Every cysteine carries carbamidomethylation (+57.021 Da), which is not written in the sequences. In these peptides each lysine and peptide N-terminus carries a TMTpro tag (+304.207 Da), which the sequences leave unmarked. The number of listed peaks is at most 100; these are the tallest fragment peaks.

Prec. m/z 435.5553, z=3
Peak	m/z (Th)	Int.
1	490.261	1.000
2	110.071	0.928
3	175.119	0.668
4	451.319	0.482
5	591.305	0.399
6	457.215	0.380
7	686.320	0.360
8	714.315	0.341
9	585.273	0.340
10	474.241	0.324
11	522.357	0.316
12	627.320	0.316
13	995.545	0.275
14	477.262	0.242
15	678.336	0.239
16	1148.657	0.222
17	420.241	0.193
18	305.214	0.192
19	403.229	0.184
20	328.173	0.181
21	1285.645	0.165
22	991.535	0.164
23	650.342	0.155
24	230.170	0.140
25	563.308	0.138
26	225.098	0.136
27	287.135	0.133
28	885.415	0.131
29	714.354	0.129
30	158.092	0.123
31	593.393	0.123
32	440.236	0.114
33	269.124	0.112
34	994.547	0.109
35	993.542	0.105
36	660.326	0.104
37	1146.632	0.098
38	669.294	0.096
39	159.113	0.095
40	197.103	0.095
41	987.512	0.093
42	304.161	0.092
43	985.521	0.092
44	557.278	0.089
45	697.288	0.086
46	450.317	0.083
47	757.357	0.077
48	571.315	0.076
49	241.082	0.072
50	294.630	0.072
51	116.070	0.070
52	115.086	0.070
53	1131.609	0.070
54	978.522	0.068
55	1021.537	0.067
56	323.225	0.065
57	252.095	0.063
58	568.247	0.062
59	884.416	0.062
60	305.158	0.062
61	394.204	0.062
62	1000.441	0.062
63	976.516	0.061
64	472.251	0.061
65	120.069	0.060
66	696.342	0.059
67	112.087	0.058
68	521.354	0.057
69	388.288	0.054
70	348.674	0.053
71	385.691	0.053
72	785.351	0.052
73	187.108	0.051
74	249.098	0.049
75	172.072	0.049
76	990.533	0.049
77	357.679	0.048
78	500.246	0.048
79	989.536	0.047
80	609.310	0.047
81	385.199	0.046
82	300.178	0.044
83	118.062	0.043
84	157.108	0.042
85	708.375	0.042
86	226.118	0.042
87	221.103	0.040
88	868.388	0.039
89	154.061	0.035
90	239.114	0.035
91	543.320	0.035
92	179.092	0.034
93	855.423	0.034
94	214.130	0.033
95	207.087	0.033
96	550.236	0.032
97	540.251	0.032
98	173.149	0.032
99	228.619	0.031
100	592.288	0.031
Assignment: DGNSHSVER
ID confidence: very high
PTMs: only the fixed ones | Elemental formula: C46[13C]7H86N16[15N]2O20 | Theoretical neutral mass: 1303.6441 Da | Precursor mass error: -0.0 ppm | Matched intensity: 48% | Cleavages seen: 8 of 8 | Protein: Pre-B-cell leukemia transcription factor-interacting protein 1 (Pbxip1, Q3TVI8) | Residues: 545-553 | Species: Mus musculus | Measured neutral mass: 1303.644 Da | Residues whose order the peaks leave open: none
Fragment assignments:
110.071: imm. H
112.087: imm. R-NH3
157.108: y1-H2O
158.092: y1-NH3
159.113: SV-CO internal
172.072: GN internal
175.119: y1
187.108: SV internal
197.103: SH-CO internal
207.087: SH-H2O internal
225.098: SH internal
287.135: y2-NH3
304.161: y2
305.158: y5-H2O 2+
305.214: intact tag
348.674: y6-H2O 2+
357.679: y6 2+
403.229: y3
420.241: b1
472.251: y4-H2O
477.262: b2
490.261: y4
563.308: a3
591.305: b3
609.310: y5-H2O
627.320: y5
650.342: a4
660.326: b4-H2O
678.336: b4
696.342: y6-H2O
714.354: y6
868.388: y8-NH3
884.416: b6-H2O
885.415: y8

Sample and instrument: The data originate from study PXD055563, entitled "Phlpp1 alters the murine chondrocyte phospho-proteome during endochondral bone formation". Sample organism: Mus musculus. Conditions of this sample: material: chondrocytes; extract: total protein (unenriched); fraction: 07. Peptides were generated by digestion with trypsin. Analysis was carried out on Orbitrap Fusion Lumos.